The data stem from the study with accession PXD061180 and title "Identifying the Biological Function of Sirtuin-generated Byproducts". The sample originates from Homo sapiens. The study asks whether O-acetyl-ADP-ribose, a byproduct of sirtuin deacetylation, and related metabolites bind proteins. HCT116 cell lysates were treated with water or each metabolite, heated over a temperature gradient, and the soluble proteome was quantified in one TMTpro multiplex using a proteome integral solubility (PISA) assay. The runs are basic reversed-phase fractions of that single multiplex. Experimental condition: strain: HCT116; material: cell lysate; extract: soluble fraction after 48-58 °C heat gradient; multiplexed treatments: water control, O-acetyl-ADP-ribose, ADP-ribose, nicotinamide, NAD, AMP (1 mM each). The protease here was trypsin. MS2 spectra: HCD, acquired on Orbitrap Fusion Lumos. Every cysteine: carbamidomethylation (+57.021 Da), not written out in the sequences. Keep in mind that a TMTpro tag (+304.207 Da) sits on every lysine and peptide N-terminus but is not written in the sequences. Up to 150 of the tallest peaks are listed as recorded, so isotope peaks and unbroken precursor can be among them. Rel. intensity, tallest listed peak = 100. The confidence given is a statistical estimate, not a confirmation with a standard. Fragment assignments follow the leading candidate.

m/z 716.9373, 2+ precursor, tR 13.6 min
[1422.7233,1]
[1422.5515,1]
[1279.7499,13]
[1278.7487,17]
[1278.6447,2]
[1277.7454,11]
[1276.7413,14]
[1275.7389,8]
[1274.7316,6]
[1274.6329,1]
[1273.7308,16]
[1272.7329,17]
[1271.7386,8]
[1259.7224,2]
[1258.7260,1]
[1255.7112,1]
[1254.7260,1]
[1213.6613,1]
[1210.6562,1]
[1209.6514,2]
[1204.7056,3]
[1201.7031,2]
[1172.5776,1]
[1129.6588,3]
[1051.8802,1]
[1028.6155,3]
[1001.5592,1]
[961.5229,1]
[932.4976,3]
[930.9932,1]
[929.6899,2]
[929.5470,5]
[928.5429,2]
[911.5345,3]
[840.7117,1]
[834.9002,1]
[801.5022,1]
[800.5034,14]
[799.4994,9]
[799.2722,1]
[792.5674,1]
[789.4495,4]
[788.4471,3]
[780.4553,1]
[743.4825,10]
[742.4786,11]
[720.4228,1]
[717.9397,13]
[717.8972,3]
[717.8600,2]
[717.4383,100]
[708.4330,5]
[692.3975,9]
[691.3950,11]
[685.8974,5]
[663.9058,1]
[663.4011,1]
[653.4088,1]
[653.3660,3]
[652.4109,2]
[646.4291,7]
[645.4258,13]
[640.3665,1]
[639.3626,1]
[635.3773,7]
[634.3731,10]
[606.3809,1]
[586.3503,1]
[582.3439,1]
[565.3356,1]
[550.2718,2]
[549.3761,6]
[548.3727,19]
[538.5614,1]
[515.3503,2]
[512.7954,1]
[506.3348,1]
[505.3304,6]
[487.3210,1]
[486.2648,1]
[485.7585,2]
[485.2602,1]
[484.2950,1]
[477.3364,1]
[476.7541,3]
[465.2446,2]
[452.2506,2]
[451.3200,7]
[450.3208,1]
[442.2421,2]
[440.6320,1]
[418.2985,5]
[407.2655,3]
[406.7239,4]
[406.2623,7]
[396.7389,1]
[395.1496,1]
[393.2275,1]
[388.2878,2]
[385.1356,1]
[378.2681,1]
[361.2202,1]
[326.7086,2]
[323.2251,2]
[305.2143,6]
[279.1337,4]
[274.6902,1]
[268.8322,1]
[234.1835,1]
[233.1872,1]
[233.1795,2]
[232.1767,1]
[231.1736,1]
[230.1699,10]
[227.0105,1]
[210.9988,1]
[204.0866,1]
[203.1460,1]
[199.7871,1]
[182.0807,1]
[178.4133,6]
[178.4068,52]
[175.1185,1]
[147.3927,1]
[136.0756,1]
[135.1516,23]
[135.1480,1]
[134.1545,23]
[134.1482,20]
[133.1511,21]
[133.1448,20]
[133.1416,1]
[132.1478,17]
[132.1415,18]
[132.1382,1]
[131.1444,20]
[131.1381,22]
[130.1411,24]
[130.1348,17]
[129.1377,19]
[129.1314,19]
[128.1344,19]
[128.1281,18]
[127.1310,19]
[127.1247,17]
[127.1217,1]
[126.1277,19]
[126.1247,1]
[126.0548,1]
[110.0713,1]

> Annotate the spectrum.
y1 +K 451.32
y2 +P 548.37
y3 +P 645.43
y4 +P 742.48
y5 +G 799.50
y6 +E 928.54
b1 +T 406.26
b2 +V 505.33
b3 +E 634.37
b4 +G 691.40
b5 +P 788.45
b2-H2O 487.32
a1 378.27
a2 477.34
a3 606.38
a4 663.40
tag ion 305.21
reporter 126.12
reporter 126.13
reporter 127.12
reporter 127.12
reporter 127.13
reporter 128.13
reporter 128.13
reporter 129.13
reporter 129.14
reporter 130.13
reporter 130.14
reporter 131.14
reporter 131.14
reporter 132.14
reporter 132.14
reporter 132.15
reporter 133.14
reporter 133.14
reporter 133.15
reporter 134.15
reporter 134.15
reporter 135.15
reporter 135.15
b1 isotope 407.27
b2 isotope 506.33
y2 isotope 549.38
b3 isotope 635.38
y3 isotope 646.43
b4 isotope 692.40
y4 isotope 743.48

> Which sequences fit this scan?
* TVEGPPPK (0.99)

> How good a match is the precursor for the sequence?
Referenced to the computed m/z of 716.9364, the error is +1.2 ppm.

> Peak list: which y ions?
y1, y2, y3, y4, y5 and y6.

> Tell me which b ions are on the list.
b1, b2, b3, b4 and b5.

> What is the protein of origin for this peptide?
Small nuclear ribonucleoprotein-associated proteins B and B' (SNRPB, P14678), residues 81 to 88 (other genes whose proteins hold it: 1).